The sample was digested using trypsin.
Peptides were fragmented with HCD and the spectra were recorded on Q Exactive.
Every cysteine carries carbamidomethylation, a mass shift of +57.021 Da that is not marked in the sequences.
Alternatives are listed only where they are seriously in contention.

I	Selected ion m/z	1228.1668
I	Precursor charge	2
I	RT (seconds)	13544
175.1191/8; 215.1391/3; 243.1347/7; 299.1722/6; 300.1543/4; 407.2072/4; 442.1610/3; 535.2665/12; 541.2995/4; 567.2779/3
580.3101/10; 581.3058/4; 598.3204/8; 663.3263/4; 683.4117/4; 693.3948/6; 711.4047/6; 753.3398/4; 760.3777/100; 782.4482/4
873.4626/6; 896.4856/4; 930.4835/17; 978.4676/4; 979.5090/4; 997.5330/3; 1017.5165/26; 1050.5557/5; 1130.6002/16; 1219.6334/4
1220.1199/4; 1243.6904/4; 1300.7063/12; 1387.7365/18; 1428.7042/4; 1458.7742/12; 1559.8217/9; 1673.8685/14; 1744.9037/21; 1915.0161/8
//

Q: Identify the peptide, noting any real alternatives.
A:
1) ELIGQGIANTASGLLSGLPGAGATMR, probability 90%

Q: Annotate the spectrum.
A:
175.12 y1
215.14 a2
243.13 b2
299.17 int(IGQ)
407.21 y3
535.27 y5
541.30 b5
580.31 b6-H2O
598.32 b6
663.33 y7
683.41 a7
693.39 b7-H2O
711.40 b7
760.38 y8
782.45 b8
873.46 y9
896.49 b9
930.48 y10
997.53 b10
1017.52 y11
1050.56 y23^2+
1130.60 y12
1219.63 p-NH3^2+
1243.69 y13
1300.71 y14
1387.74 y15
1458.77 y16
1559.82 y17
1673.87 y18
1744.90 y19
1915.02 y21

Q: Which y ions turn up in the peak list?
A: y1, y3, y5, y7, y8, y9, y10, y11, y12, y13, y14, y15, y16, y17, y18, y19, y21 and y23.

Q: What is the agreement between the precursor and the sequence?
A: The calculated m/z is 1228.1523, so the error is +11.8 ppm.